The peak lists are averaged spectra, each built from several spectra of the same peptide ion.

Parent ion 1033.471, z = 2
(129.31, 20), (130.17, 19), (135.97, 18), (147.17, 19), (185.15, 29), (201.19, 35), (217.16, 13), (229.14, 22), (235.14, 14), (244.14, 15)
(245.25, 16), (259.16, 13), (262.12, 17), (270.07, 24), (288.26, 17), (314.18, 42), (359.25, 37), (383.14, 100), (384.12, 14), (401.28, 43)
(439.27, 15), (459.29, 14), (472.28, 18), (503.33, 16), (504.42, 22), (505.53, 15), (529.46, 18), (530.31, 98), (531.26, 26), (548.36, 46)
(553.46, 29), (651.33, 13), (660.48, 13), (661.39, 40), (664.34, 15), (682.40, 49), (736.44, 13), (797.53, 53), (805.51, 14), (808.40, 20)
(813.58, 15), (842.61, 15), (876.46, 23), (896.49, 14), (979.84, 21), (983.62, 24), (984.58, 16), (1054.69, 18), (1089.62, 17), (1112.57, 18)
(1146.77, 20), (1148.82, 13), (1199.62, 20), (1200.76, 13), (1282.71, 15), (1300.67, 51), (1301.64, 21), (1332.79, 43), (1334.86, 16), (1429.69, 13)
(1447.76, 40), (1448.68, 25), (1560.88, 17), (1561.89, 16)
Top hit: AAESFLFTSESVN[Deamidated]EGHPDK
Confidence in the match: 0.99
Mods: deamidation on N13 | Molecular formula: C90H132N22O34 | Order not fixed by the main ion series: A1-F5, G15-P17
Peak assignments:
mz,ion
147.17,y1
262.12,y2
553.46,y5
682.40,y6
797.53,y7
896.49,y8
983.62,y9
1112.57,y10
1199.62,y11
1300.67,y12
1447.76,y13
1560.88,y14
245.25,y2-NH3
664.34,y6-H2O
1429.69,y13-H2O
244.14,a3 or y2-H2O
359.25,y3 or b4
984.58,y9 M+1
1200.76,y11 M+1
1301.64,y12 M+1
1448.68,y13 M+1
1561.89,y14 M+1

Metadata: The sample analysed here came from Zea mays. Fragmentation used: HCD. Fragment tolerance: 0.5 m/z.